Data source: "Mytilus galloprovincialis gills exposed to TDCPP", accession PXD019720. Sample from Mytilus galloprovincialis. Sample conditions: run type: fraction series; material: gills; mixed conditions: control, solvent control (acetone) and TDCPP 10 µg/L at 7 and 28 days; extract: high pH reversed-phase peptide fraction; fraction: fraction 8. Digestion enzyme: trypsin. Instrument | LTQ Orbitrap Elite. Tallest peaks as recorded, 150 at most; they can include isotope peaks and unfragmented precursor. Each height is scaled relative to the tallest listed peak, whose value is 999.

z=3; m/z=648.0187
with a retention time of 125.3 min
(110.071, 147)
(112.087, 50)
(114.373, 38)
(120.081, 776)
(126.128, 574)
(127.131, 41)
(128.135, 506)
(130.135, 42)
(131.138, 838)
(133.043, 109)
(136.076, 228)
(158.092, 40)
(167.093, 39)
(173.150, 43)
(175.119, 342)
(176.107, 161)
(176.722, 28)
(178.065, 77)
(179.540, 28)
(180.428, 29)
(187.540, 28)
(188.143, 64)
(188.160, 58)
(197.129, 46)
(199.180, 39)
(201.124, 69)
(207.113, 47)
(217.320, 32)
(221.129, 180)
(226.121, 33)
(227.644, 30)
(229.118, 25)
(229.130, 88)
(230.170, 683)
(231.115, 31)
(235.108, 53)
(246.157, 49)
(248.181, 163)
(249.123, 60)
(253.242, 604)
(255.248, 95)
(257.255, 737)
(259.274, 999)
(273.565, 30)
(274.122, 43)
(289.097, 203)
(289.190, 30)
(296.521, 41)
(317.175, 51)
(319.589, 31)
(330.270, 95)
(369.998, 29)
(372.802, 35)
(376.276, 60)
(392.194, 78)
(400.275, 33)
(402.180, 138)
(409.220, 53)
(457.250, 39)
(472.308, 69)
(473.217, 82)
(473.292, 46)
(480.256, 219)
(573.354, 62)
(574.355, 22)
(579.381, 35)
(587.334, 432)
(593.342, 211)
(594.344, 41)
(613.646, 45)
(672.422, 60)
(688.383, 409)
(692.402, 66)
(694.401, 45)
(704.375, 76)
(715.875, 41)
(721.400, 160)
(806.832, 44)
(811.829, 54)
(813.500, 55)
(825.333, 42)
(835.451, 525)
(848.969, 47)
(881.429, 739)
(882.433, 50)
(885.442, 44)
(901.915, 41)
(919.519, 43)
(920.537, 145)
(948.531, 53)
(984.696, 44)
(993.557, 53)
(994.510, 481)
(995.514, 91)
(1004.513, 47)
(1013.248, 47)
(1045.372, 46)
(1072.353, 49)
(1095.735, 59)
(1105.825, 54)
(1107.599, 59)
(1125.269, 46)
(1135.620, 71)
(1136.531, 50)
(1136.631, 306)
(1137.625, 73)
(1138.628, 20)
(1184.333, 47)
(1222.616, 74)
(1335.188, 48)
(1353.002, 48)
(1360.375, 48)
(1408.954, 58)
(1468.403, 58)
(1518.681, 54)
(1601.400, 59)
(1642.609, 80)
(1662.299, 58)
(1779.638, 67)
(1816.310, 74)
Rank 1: FTNK[TMT6plex]DIIC[Carbamidomethyl]QIAYAR (99%)
PTMs: a TMT 6/10/11-plex tag on K4 and carbamidomethylation on C8
Molecular formula: C84[13C]4H141N22[15N]O24S
Calculated monoisotopic mass: 1941.0345 Da
Precursor error: -0.1 ppm
Matched intensity: 56%
Backbone bonds with an ion: 11 of 13
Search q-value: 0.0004
From protein: Large ribosomal subunit protein uL18 (MGAL_10B016514, A0A8B6GGN9)
Protein positions: 55-68
Neutral mass: 1941.034 Da
Fragment matches:
175.119	y1
246.157	y2
409.220	y3
480.256	y4
593.342	y5
721.400	y6
881.429	y7
994.510	y8
1107.599	y9
1222.616	y10
249.123	b2
835.451	b5
948.531	b6
158.092	y1-NH3
229.130	y2-NH3
392.194	y3-NH3
704.375	y6-NH3
231.115	b2-H2O
221.129	a2
920.537	a6
402.180	internal-IC[Carbamidomethyl]Q
473.217	internal-C[Carbamidomethyl]QIA
573.354	internal-TNK[TMT6plex]
587.334	internal-NK[TMT6plex]D
688.383	internal-TNK[TMT6plex]D
112.087	immonium R-NH3
120.081	immonium F
133.043	immonium C(cam)
136.076	immonium Y
230.170	tag ion
126.128	reporter ion
127.131	reporter ion
128.135	reporter ion
130.135	reporter ion
131.138	reporter ion
574.355	internal-TNK[TMT6plex] 13C
594.344	y5 13C
882.433	y7 13C
995.514	y8 13C